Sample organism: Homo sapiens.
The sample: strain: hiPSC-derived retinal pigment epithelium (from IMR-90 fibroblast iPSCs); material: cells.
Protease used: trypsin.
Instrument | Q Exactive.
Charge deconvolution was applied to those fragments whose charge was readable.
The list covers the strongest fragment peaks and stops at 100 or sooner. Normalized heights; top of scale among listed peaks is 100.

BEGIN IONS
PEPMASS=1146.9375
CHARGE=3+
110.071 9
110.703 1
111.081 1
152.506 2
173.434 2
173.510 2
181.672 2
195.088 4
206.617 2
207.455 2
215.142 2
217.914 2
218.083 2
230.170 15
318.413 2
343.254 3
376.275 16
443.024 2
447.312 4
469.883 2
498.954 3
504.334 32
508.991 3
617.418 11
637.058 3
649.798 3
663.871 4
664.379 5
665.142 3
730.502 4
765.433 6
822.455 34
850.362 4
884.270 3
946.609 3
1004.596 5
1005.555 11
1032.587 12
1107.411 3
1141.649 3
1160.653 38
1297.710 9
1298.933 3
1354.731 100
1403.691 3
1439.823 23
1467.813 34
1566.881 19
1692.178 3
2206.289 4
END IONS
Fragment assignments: 376.28 y1 +K[TMT6plex], 447.31 y2 +A, 504.33 y3 +G, 617.42 y4 +L, 730.50 y5 +L, 1005.56 y7 +C[Carbamidomethyl]D, 343.25 b1 +[TMT6plex]-I, 765.43 b5, 822.46 b6 +G, 1032.59 b8 +PL, 1160.65 b9 +Q, 1297.71 b10 +H, 1354.73 b11 +G, 1467.81 b12 +I, 1566.88 b13 +V, 1004.60 a8, 1439.82 a12, 195.09 internal HG, 110.07 immonium H, 230.17 whole tag
Proposed peptide: [TMT6plex]-IGTYTGPLQHGIVYSGGSSDTIC[Carbamidomethyl]DLLGAK[TMT6plex]
P(correct): 99%
Modifications: a TMT 6/10/11-plex tag on the N-terminus, carbamidomethylation on C23 and a TMT 6/10/11-plex tag on K29; Elemental formula: C146[13C]8H246N36[15N]2O48S; Theoretical neutral mass: 3437.7907 Da; Intensity explained: 83%; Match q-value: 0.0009; From protein: Cytosolic purine 5'-nucleotidase (NT5C2, P49902); Taxon: Homo sapiens; Observed mass: 3437.791 Da